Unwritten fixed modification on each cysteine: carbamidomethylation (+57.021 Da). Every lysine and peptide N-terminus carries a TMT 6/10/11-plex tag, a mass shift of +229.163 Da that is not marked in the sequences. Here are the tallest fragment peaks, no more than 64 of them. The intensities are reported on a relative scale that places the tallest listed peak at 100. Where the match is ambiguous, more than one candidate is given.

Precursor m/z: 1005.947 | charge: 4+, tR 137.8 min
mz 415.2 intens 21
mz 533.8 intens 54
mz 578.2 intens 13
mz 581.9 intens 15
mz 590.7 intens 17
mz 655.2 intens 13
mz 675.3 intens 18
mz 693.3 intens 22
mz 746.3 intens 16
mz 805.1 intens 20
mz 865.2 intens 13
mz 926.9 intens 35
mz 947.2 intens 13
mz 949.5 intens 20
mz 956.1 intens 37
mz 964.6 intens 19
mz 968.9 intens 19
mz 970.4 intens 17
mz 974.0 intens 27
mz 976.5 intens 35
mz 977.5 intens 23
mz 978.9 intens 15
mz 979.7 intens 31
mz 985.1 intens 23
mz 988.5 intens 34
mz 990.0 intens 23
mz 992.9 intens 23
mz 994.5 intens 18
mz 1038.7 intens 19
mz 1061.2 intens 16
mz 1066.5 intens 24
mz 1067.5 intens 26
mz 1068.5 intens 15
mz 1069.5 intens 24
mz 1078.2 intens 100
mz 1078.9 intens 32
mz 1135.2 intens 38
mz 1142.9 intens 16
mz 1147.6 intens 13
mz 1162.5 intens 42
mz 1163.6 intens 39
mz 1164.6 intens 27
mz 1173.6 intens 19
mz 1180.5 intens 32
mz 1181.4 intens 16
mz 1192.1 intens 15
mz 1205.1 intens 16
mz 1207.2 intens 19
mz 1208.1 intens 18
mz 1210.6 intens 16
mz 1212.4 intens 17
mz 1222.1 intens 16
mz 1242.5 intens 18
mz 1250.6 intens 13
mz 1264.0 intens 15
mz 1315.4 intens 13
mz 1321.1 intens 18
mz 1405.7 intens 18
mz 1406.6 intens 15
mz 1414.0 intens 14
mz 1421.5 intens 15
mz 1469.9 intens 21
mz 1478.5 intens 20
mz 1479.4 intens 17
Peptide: GQPYATEWSDDESGNPFGGSETNGGANPFEDDSK 0.99
Elemental formula: C166[13C]8H248N42[15N]2O66 | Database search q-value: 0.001 | Protein match: Protein kinase C and casein kinase substrate in neurons protein 1 (PACSIN1, Q9BY11) | Position in protein: 353-386 | Protein's organism: Homo sapiens
Peak identities:
mz 415.2 intens 21 b2+
mz 533.8 intens 54 y7++
mz 578.2 intens 13 y3+
mz 581.9 intens 15 n/a
mz 590.7 intens 17 y8++
mz 655.2 intens 13 n/a
mz 675.3 intens 18 b4+
mz 693.3 intens 22 y4+
mz 746.3 intens 16 b5+
mz 805.1 intens 20 n/a
mz 865.2 intens 13 n/a
mz 926.9 intens 35 n/a
mz 947.2 intens 13 n/a
mz 949.5 intens 20 n/a
mz 956.1 intens 37 y17++
mz 964.6 intens 19 n/a
mz 968.9 intens 19 n/a
mz 970.4 intens 17 n/a
mz 974.0 intens 27 n/a
mz 976.5 intens 35 b7+
mz 977.5 intens 23 b7+ iso1
mz 978.9 intens 15 n/a
mz 979.7 intens 31 n/a
mz 985.1 intens 23 n/a
mz 988.5 intens 34 n/a
mz 990.0 intens 23 n/a
mz 992.9 intens 23 n/a
mz 994.5 intens 18 n/a
mz 1038.7 intens 19 n/a
mz 1061.2 intens 16 n/a
mz 1066.5 intens 24 y7+
mz 1067.5 intens 26 n/a
mz 1068.5 intens 15 n/a
mz 1069.5 intens 24 n/a
mz 1078.2 intens 100 y19++
mz 1078.9 intens 32 n/a
mz 1135.2 intens 38 y20++
mz 1142.9 intens 16 n/a
mz 1147.6 intens 13 b20-H2O++
mz 1162.5 intens 42 b8+
mz 1163.6 intens 39 n/a
mz 1164.6 intens 27 n/a
mz 1173.6 intens 19 n/a
mz 1180.5 intens 32 y8+
mz 1181.4 intens 16 y8+ iso1
mz 1192.1 intens 15 n/a
mz 1205.1 intens 16 n/a
mz 1207.2 intens 19 y22++
mz 1208.1 intens 18 n/a
mz 1210.6 intens 16 n/a
mz 1212.4 intens 17 n/a
mz 1222.1 intens 16 n/a
mz 1242.5 intens 18 n/a
mz 1250.6 intens 13 n/a
mz 1264.0 intens 15 n/a
mz 1315.4 intens 13 n/a
mz 1321.1 intens 18 n/a
mz 1405.7 intens 18 n/a
mz 1406.6 intens 15 n/a
mz 1414.0 intens 14 n/a
mz 1421.5 intens 15 n/a
mz 1469.9 intens 21 n/a
mz 1478.5 intens 20 b27++
mz 1479.4 intens 17 n/a

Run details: The sample material stems from Homo sapiens. Peptides were generated by digestion with trypsin. The measurements used Orbitrap Fusion as the mass spectrometer and CID for fragmentation. MS2 resolution: low (0.5 m/z tolerance).